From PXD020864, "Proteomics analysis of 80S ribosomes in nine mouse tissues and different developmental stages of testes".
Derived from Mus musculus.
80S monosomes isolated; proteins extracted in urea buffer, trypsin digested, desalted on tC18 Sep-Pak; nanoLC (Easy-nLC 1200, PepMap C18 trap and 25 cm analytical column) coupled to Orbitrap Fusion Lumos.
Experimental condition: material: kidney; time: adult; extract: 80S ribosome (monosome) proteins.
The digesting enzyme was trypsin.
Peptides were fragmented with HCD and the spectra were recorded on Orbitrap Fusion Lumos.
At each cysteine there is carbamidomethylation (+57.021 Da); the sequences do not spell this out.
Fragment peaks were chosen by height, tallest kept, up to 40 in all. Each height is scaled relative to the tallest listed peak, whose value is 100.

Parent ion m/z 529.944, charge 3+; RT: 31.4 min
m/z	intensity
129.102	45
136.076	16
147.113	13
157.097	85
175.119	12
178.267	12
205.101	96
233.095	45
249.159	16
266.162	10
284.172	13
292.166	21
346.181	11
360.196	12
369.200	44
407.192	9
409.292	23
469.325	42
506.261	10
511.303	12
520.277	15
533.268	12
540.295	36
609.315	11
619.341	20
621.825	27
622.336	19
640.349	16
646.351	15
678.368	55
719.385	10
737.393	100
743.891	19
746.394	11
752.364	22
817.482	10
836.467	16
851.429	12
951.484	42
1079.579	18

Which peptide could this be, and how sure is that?
TMIYKDVPENLHK
Confidence: near certain

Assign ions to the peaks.
737.393: y(6); 205.101: a(2); 678.368: y(11)^2+; 129.102: y(1)-H2O; 233.095: b(2); 369.200: y(6)^2+; 951.484: y(8); 540.295: y(9)^2+; 621.825: y(10)^2+; 752.364: b(6); 292.166: int. YK; 743.891: y(12)^2+; 622.336: y(5)-H2O; 1079.579: y(9); 640.349: y(5); 136.076: immonium Y; 836.467: y(7); 520.277: int. IYKD; 147.113: y(1); 284.172: y(2); 851.429: b(7); 511.303: y(4); 360.196: y(6)-H2O^2+; 346.181: b(3); 506.261: int. YKDV; 266.162: y(2)-H2O; 719.385: y(6)-H2O; 407.192: int. YKD

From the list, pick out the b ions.
b2, b3, b6 and b7.

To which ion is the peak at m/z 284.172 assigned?
It is y(2) at m/z 284.172: the last 2 residues (HK), charge 1+.

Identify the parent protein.
Endoribonuclease LACTB2 (Lactb2, Q99KR3), residues 243 to 255.

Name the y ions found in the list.
y1, y2, y4, y5, y6, y7, y8, y9, y10, y11 and y12.